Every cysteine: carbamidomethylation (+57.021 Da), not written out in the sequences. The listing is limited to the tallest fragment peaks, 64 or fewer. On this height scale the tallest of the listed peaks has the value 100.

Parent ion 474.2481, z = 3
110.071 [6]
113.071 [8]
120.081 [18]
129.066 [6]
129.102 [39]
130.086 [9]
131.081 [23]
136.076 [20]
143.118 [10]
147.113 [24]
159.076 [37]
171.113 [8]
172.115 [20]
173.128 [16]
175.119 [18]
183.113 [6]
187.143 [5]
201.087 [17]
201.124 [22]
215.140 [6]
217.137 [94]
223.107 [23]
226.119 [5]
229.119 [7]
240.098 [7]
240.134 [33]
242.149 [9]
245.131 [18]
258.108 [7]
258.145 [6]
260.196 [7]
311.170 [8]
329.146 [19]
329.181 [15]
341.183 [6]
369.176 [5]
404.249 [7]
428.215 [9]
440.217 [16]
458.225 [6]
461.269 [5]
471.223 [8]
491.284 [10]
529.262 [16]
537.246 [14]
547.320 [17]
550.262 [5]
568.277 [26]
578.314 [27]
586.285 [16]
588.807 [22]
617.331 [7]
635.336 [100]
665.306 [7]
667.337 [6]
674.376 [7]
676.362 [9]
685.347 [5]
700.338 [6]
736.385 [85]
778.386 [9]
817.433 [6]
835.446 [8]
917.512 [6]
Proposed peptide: GTVAQ(deam)QVTGSSGTVK
Conf.: highly likely, 90%
Alternatives: GTVAQQ(deam)VTGSSGTVK (less likely, 5%)
Localization is not certain.
Mods: deamidation on Q5; Formula: C58H101N17O24; Calculated mass: 1419.7205 Da; Precursor mass error: +1.4 ppm; Backbone bonds with an ion: 11 of 14; Organism: Homo sapiens; Neutral mass: 1419.722 Da
Ion assignments (top candidate): 147.113 -> y1, 404.249 -> y4, 491.284 -> y5, 578.314 -> y6, 635.336 -> y7, 736.385 -> y8, 835.446 -> y9, 159.076 -> b2, 258.145 -> b3, 329.181 -> b4, 458.225 -> b5, 586.285 -> b6, 685.347 -> b7, 129.102 -> y1-H2O, 130.086 -> y1-NH3, 617.331 -> y7-H2O, 817.433 -> y9-H2O, 240.134 -> b3-H2O, 311.170 -> b4-H2O, 440.217 -> b5-H2O, 568.277 -> b6-H2O, 667.337 -> b7-H2O, 131.081 -> a2, 143.118 -> int VA-CO, 171.113 -> int VA, 173.128 -> int TV-CO, 183.113 -> int TV-H2O, 201.087 -> int AQ(deam), 201.124 -> int TV, 258.108 -> int Q(deam)Q, 329.146 -> int AQ(deam)Q, 428.215 -> int VAQ(deam)Q

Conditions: organism=Homo sapiens. Proteins were cut into peptides with trypsin. Method used for fragmentation: HCD.